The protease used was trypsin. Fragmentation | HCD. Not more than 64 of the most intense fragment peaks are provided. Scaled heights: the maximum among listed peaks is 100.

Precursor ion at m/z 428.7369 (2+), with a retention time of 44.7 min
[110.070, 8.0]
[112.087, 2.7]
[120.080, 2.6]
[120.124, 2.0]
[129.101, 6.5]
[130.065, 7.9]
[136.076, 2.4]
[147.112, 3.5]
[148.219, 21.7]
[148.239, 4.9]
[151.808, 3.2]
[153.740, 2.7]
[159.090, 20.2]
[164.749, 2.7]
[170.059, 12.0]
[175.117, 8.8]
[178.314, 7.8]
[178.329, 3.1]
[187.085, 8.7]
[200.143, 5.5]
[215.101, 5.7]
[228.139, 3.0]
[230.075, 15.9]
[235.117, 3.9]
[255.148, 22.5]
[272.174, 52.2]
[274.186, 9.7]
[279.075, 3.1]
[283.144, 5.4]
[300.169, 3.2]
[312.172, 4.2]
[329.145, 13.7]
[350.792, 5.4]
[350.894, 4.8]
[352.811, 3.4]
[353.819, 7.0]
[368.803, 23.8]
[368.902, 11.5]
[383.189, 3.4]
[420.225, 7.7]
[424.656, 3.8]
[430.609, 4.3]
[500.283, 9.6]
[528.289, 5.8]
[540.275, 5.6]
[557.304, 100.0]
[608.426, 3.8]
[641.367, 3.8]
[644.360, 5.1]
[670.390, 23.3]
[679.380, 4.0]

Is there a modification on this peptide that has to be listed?
No, none to report.

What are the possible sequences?
1) WIGPEVR, secure

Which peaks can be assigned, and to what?
immonium R-NH3 at 112.09, immonium W at 159.09, y1 at 175.12, a2 at 272.17, y2 at 274.19, b2 at 300.17, GPEV internal at 383.19, precursor-NH3++ at 420.23, y4 at 500.28, y5-NH3 at 540.28, y5 at 557.30, y6 at 670.39

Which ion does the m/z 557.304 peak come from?
The peak at m/z 557.304 is the ion y5, which here means the last 5 residues (GPEVR), charge 1+.